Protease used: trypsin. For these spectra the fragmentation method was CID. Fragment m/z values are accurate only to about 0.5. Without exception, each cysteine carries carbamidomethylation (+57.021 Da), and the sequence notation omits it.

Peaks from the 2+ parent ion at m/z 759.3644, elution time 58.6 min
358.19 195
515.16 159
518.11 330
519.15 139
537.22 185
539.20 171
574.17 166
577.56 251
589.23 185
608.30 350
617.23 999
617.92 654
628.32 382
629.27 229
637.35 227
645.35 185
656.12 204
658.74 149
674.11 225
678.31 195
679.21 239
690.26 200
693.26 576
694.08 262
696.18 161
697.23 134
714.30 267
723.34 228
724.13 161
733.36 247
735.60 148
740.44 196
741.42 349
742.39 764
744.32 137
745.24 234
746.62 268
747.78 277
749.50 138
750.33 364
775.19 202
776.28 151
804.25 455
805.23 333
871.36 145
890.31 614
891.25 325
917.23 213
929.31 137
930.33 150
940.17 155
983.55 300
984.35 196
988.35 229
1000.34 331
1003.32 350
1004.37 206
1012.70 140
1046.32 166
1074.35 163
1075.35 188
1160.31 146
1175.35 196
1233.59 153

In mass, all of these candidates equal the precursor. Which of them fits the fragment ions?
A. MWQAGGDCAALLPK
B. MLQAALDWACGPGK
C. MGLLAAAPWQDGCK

Candidate B. In terms of matched b and y ions, the counts are 4 for A, 14 for B and 4 for C.

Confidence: 99%
What each peak is: y4 = 358.19, y5 = 518.11, y6 = 589.23, y7 = 775.19, y8 = 890.31, y9 = 1003.32, y10 = 1074.35, y12^2 = 637.35, b5 = 515.16, b6 = 628.32, b8 = 929.31, b9 = 1000.34, b10 = 1160.31, p-H2O^2 = 750.33, y5 M+1 = 519.15, y8 M+1 = 891.25, y9 M+1 = 1004.37